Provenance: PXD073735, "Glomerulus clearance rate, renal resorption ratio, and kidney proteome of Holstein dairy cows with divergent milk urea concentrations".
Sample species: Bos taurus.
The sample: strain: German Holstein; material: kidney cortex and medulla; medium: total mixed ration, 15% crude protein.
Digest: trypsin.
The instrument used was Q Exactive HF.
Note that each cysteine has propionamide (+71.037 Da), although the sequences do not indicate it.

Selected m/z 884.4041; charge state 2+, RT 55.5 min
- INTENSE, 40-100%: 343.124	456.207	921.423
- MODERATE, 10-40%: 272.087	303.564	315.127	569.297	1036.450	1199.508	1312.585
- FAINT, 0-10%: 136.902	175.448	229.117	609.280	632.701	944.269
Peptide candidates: {"[Formyl]-ENALLYDPQSSSSSNK": 0.40}
Measured neutral mass: 1766.794 Da
Fragment annotation:
- 609.28: y6
- 921.42: y9
- 1036.45: y10
- 1199.51: y11
- 1312.59: y12
- 272.09: b2
- 343.12: b3
- 456.21: b4
- 569.30: b5
- 315.13: a3